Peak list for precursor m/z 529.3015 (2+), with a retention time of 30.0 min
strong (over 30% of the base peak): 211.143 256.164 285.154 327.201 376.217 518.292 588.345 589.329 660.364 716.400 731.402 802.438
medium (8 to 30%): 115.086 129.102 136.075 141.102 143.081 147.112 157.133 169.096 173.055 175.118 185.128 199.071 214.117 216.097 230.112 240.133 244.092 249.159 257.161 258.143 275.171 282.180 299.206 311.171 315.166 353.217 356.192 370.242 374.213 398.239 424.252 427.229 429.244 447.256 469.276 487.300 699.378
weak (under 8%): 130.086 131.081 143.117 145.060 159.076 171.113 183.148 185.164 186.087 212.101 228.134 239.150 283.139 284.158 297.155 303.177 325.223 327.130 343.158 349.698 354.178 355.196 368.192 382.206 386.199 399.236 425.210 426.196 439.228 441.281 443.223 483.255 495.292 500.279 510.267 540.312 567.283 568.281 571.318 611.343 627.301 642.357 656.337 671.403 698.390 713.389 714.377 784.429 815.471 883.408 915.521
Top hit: AALAAAAAATQK
Estimated confidence: high, 99%
Other possibilities: n/a
Theoretical neutral mass: 1056.5928 Da
Precursor mass error: -4.1 ppm
Share of listed intensity explained: 61%
Bond coverage: 10 of 11
Source protein: Host cell factor 1 (HCFC1, P51610)
Position in protein: 547-558
Species: Homo sapiens
Order taken from the database: none
Labelled peaks: 115.086: a2, 129.102: y1-H2O, 130.086: y1-NH3, 143.081: b2, 147.112: y1, 157.133: int. AL-CO, 185.128: int. AL, 212.101: int. TQ-H2O, 214.117: int. AAA, 230.112: int. TQ, 256.164: b3, 257.161: y2-H2O, 258.143: y2-NH3, 275.171: y2, 285.154: int. AAAA, 299.206: a4, 315.166: int. AAAT, 327.201: b4, 370.242: a5, 376.217: y3, 398.239: b5, 429.244: y4-H2O, 441.281: a6, 447.256: y4, 469.276: b6, 500.279: y5-H2O, 518.292: y5, 540.312: b7, 571.318: y6-H2O, 589.329: y6, 611.343: b8, 642.357: y7-H2O, 660.364: y7, 713.389: y8-H2O, 714.377: y8-NH3, 731.402: y8, 784.429: y9-H2O, 802.438: y9, 915.521: y10

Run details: This sample is of Homo sapiens origin. Note that fragmentation was by HCD.